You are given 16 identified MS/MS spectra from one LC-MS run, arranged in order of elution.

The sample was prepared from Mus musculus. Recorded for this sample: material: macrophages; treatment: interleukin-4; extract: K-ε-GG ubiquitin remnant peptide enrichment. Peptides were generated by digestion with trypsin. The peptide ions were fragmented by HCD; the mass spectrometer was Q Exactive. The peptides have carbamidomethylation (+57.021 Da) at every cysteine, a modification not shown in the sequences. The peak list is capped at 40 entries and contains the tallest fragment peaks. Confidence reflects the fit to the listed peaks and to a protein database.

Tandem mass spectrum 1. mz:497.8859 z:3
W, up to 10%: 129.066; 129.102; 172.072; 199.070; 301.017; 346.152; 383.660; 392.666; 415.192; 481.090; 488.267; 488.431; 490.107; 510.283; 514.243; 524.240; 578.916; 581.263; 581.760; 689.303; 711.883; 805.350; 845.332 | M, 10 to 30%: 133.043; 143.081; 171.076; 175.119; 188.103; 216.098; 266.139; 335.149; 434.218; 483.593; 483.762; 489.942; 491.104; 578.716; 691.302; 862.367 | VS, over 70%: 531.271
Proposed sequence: NTDGK(gg)GNCPVCR (99%)
Calculated mass: 1490.6354 Da; Measured neutral mass: 1490.636 Da
Peaks accounted for:
  175.119 y1
  335.149 y2
  434.218 y3
  531.271 y4
  266.139 y4++
  691.302 y5
  346.152 y5++
  805.350 y6
  862.367 y7
  581.263 y9++
  689.303 y11++
  216.098 b2
  514.243 y4-NH3
  845.332 y7-NH3
  199.070 b2-NH3
  392.666 b7-NH3++
  188.103 a2
  172.072 GN internal
  415.192 DGK(gg) internal
  133.043 imm. C(cam)
  581.760 y9++ isotope

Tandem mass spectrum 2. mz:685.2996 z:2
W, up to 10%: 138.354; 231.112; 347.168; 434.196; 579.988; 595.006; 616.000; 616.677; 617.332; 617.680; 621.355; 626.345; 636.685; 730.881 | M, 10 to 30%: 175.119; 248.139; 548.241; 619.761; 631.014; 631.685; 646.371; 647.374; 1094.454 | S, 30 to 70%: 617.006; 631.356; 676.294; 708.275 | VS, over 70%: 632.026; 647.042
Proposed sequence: QFGSK(gg)CNSGDR (99%)
Calculated mass: 1368.5841 Da; Measured neutral mass: 1368.585 Da
Peaks accounted for:
  175.119 y1
  347.168 y3
  434.196 y4
  548.241 y5
  708.275 y6
  1094.454 y9
  248.139 a2
  676.294 parent-H2O++

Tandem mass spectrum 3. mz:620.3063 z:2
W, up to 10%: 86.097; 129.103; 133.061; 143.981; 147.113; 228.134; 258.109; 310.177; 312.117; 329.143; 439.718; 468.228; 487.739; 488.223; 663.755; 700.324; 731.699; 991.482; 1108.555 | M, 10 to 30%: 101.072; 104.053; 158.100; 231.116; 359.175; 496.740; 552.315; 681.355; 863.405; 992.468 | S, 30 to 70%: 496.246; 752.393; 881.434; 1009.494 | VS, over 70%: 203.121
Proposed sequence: MVQEAEK(gg)YK (99%)
Calculated mass: 1238.5965 Da; Measured neutral mass: 1238.598 Da
Peaks accounted for:
  147.113 y1
  310.177 y2
  552.315 y3
  681.355 y4
  752.393 y5
  881.434 y6
  1009.494 y7
  1108.555 y8
  231.116 b2
  359.175 b3
  488.223 b4
  129.103 y1-H2O
  991.482 y7-H2O
  992.468 y7-NH3
  496.246 y7-H2O++
  496.740 y7-NH3++
  203.121 a2
  228.134 VQ internal
  258.109 QE internal
  329.143 QEA internal
  101.072 imm. Q
  104.053 imm. M

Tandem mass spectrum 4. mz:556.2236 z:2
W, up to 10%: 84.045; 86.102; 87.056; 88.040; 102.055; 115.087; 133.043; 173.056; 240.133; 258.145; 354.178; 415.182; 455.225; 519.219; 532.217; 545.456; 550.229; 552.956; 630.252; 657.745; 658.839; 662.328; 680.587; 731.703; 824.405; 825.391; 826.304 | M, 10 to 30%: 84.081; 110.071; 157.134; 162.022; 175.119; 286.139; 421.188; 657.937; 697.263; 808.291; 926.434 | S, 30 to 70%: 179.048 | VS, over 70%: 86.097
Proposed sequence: DGLEM(ox)EK(gg)C (99%)
Calculated mass: 1110.4322 Da; Measured neutral mass: 1110.433 Da
Peaks accounted for:
  179.048 y1
  421.188 y2
  550.229 y3
  697.263 y4
  826.304 y5
  173.056 b2
  286.139 b3
  415.182 b4
  532.217 y3-H2O
  808.291 y5-H2O
  88.040 a1
  258.145 a3
  519.219 M(ox)EK(gg) internal
  84.045 imm. E-H2O
  86.097 imm. L/I
  102.055 imm. E
  133.043 imm. C(cam)

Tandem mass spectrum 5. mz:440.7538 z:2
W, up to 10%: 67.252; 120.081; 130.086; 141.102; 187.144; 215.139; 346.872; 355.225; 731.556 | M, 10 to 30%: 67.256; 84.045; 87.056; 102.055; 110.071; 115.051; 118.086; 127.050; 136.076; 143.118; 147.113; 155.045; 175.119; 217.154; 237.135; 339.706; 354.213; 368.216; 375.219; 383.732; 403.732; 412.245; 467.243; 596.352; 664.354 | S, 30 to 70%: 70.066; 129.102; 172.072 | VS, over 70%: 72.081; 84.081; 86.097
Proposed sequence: GNLK(gg)HVV (99%)
Calculated mass: 879.4926 Da; Measured neutral mass: 879.493 Da
Peaks accounted for:
  118.086 y1
  217.154 y2
  354.213 y3
  596.352 y4
  355.225 y5++
  412.245 y6++
  172.072 b2
  664.354 b5
  403.732 y6-NH3++
  155.045 b2-NH3
  237.135 HV internal
  72.081 imm. V
  86.097 imm. L/I
  87.056 imm. N
  110.071 imm. H

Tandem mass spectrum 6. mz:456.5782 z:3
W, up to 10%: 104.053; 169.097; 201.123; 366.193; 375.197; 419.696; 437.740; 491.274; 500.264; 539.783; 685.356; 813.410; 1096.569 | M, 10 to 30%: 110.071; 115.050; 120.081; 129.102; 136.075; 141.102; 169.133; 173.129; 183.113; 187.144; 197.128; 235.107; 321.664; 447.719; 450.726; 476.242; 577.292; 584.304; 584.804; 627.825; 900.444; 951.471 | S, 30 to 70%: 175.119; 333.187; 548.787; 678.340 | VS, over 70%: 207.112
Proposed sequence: ISAPVSQK(gg)MHR (99%)
Calculated mass: 1366.7140 Da; Measured neutral mass: 1366.713 Da
Peaks accounted for:
  175.119 y1
  685.356 y4
  813.410 y5
  900.444 y6
  450.726 y6++
  500.264 y7++
  1096.569 y8
  548.787 y8++
  366.193 y8+++
  584.304 y9++
  627.825 y10++
  201.123 b2
  539.783 y8-H2O++
  183.113 b2-H2O
  173.129 a2
  104.053 imm. M
  110.071 imm. H
  584.804 y9++ isotope

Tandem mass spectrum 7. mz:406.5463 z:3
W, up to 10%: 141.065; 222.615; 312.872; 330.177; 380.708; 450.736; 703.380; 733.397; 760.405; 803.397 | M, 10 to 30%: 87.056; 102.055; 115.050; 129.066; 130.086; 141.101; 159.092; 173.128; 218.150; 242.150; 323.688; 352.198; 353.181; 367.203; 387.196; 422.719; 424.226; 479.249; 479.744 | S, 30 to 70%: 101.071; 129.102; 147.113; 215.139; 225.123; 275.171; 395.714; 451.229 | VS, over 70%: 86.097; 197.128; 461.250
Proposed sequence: ELQSGK(gg)WGAK (99%)
Calculated mass: 1216.6200 Da; Measured neutral mass: 1216.617 Da
Peaks accounted for:
  147.113 y1
  218.150 y2
  275.171 y3
  461.250 y4
  352.198 y5++
  760.405 y6
  380.708 y6++
  424.226 y7++
  129.102 y1-H2O
  130.086 y1-NH3
  222.615 y4-NH3++
  479.249 y8-H2O++
  479.744 y8-NH3++
  225.123 b2-H2O
  353.181 b3-H2O
  102.055 a1
  215.139 a2
  129.066 GA internal
  242.150 LQ internal
  387.196 SGK(gg) internal
  86.097 imm. L/I
  101.071 imm. Q
  159.092 imm. W

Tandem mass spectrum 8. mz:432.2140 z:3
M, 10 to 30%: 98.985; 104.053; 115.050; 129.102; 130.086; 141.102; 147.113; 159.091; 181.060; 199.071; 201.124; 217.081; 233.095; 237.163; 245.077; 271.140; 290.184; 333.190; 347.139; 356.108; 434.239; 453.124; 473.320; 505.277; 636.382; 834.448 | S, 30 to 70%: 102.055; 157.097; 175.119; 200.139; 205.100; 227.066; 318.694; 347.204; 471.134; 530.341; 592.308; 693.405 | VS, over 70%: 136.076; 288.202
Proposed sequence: EDEDIYK(gg)LR (99%)
Calculated mass: 1293.6201 Da; Measured neutral mass: 1293.620 Da
Peaks accounted for:
  175.119 y1
  288.202 y2
  530.341 y3
  693.405 y4
  347.204 y4++
  245.077 b2
  227.066 b2-H2O
  356.108 b3-H2O
  471.134 b4-H2O
  102.055 a1
  217.081 a2
  136.076 imm. Y

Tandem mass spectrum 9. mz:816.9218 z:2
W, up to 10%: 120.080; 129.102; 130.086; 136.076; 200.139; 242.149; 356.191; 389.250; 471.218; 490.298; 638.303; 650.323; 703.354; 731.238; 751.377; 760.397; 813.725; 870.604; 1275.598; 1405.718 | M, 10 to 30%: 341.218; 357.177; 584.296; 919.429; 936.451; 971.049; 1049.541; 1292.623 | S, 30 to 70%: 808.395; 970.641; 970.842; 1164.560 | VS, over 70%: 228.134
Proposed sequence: INLQDLQGTCTK(gg)K (99%)
Calculated mass: 1631.8301 Da; Measured neutral mass: 1631.829 Da
Peaks accounted for:
  389.250 y2
  490.298 y3
  650.323 y4
  751.377 y5
  808.395 y6
  936.451 y7
  1049.541 y8
  1164.560 y9
  1292.623 y10
  1405.718 y11
  703.354 y11++
  228.134 b2
  341.218 b3
  584.296 b5
  129.102 y1-H2O
  130.086 y1-NH3
  919.429 y7-NH3
  1275.598 y10-NH3
  638.303 y10-NH3++
  200.139 a2
  242.149 LQ internal
  356.191 NLQ internal
  357.177 LQD internal
  471.218 NLQD internal

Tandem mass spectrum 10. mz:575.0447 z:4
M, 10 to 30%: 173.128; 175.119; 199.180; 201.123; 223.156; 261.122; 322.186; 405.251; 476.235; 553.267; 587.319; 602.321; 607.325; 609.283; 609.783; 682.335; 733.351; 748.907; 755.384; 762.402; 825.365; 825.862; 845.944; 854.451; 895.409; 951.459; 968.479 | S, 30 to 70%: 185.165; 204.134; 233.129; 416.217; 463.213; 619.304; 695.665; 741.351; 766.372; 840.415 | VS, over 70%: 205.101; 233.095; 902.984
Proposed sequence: TMYPPPITK(gg)SVQVSTHPDGK (90%)
Calculated mass: 2296.1522 Da; Measured neutral mass: 2296.150 Da
Peaks accounted for:
  204.134 y2
  416.217 y4
  553.267 y5
  741.351 y7
  840.415 y8
  968.479 y9
  854.451 y15++
  902.984 y16++
  602.321 y16+++
  233.095 b2
  951.459 y9-NH3
  476.235 y9-NH3++
  845.944 y15-NH3++
  205.101 a2
  233.129 YP-CO internal
  261.122 YP internal
  405.251 PPPI internal

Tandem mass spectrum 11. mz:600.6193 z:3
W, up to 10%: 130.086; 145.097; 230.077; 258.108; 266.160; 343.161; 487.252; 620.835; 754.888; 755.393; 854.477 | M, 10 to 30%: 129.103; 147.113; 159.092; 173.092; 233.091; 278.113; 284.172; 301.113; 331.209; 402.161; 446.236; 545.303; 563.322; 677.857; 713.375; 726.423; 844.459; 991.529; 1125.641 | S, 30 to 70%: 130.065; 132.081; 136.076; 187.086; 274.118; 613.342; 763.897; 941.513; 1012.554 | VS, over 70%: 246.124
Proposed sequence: YNCSGLNFGK(gg)VDVGR (90%)
Calculated mass: 1798.8421 Da; Measured neutral mass: 1798.836 Da
Peaks accounted for:
  331.209 y3
  446.236 y4
  545.303 y5
  844.459 y7
  991.529 y8
  278.113 b2
  136.076 imm. Y

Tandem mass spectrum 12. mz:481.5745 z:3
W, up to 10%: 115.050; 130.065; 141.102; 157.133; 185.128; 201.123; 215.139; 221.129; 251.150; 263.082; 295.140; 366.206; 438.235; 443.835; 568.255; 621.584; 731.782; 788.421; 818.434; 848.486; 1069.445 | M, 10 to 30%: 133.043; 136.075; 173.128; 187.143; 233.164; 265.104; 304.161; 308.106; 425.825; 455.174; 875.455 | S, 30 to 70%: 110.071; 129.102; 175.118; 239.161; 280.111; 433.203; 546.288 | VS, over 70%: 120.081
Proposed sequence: CFFLSK(gg)IEER (99%)
Calculated mass: 1441.7024 Da; Measured neutral mass: 1441.702 Da
Peaks accounted for:
  175.118 y1
  304.161 y2
  433.203 y3
  546.288 y4
  788.421 y5
  875.455 y6
  438.235 y6++
  308.106 b2
  455.174 b3
  568.255 b4
  133.043 a1
  280.111 a2
  173.128 LS-CO internal
  201.123 LS internal
  120.081 imm. F

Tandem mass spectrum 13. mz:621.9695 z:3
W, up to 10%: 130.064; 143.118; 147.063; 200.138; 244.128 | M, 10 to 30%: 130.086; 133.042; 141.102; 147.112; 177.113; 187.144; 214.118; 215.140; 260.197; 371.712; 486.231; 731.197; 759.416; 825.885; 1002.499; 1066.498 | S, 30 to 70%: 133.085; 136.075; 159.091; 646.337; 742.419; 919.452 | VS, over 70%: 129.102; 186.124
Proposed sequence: NVK(gg)DQVM(ox)CIEQEIK (99%)
Calculated mass: 1862.8866 Da; Measured neutral mass: 1862.887 Da
Peaks accounted for:
  147.112 y1
  260.197 y2
  646.337 y5
  759.416 y6
  919.452 y7
  1066.498 y8
  825.885 y12++
  214.118 b2
  129.102 y1-H2O
  130.086 y1-NH3
  186.124 a2
  486.231 K(gg)DQ internal
  133.042 imm. C(cam)

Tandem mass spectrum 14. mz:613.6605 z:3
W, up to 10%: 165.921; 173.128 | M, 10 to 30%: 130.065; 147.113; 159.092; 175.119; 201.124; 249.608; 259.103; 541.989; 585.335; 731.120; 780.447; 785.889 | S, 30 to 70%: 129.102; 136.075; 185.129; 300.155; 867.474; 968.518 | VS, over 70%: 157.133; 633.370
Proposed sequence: ALDLSGNSLTSFPK(gg)FK (90%)
Calculated mass: 1837.9574 Da; Measured neutral mass: 1837.960 Da
Peaks accounted for:
  147.113 y1
  633.370 y4
  780.447 y5
  867.474 y6
  968.518 y7
  185.129 b2
  300.155 b3
  129.102 y1-H2O
  157.133 a2
  173.128 LS-CO internal
  201.124 LS internal
  259.103 SGN internal

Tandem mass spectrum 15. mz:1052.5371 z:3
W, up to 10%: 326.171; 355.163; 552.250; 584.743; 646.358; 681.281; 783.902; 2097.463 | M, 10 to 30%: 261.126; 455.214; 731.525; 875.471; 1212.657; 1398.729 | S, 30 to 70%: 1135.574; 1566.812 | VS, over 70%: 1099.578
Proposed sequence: LM(ox)YQELK(gg)VPVEEPAGELPLNEIEAWK (90%)
Calculated mass: 3154.5897 Da; Measured neutral mass: 3154.589 Da
Peaks accounted for:
  646.358 y5
  1099.578 y9
  1212.657 y10
  1398.729 y12
  1566.812 y14
  783.902 y14++
  261.126 b2
  552.250 b4
  681.281 b5
  1135.574 b8
  326.171 PVE internal
  355.163 EPAG internal
  455.214 PVEE internal

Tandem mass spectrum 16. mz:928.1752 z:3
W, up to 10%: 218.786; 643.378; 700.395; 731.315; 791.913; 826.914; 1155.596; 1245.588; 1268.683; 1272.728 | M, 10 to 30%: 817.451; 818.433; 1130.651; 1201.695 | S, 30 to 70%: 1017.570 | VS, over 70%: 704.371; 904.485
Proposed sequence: K(gg)SLSLGPSAAEINQAALLSIPGFVER (90%)
Calculated mass: 2781.5025 Da; Measured neutral mass: 2781.504 Da
Peaks accounted for:
  704.371 y6
  817.451 y7
  904.485 y8
  1017.570 y9
  1130.651 y10
  1201.695 y11
  1272.728 y12
  643.378 b5
  700.395 b6
  1155.596 b11
  1268.683 b12